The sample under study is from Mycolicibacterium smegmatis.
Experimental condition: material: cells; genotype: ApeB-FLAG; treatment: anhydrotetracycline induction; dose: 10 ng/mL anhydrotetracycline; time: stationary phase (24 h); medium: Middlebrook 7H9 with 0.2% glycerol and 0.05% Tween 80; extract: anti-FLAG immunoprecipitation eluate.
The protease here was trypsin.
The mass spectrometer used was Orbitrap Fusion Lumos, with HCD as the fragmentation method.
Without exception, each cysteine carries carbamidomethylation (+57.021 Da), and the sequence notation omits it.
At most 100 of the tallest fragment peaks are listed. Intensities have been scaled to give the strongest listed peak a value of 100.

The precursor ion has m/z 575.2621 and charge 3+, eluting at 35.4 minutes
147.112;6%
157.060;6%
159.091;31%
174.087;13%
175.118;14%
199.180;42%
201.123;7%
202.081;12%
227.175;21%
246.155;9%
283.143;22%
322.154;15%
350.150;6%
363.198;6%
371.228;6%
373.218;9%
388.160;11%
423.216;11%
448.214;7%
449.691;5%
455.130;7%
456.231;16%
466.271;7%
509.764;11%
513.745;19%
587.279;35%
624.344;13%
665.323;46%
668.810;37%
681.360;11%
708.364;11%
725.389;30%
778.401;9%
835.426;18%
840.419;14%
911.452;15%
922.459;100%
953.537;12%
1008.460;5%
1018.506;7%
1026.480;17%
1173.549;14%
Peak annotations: 175.118 = y1 | 466.271 = y3 | 624.344 = y5 | 725.389 = y6 | 363.198 = y6++ | 840.419 = y7 | 911.452 = y8 | 456.231 = y8++ | 1026.480 = y9 | 513.745 = y9++ | 1173.549 = y10 | 587.279 = y10++ | 668.810 = y11++ | 202.081 = b2 | 388.160 = b3 | 708.364 = y6-NH3 | 174.087 = a2 | 322.154 = WY-CO internal | 350.150 = WY internal | 159.091 = imm(W)
Shortlist: {"NSWYFDADTGTYKR": "99%"}
Theoretical neutral mass: 1722.7638 Da; Precursor mass error: +0.4 ppm; Bonds covered: 10 of 13; Residues whose order the peaks leave open: N1-S2, G10-T11, Y12-K13
Probable co-eluting peptide: LLSGIYEPTR (2+, m/z 574.82): 227.175 = b2 | 371.228 = b4 | 373.218 = y3 | 665.323 = y5 | 778.401 = y6 | 835.426 = y7 | 922.459 = y8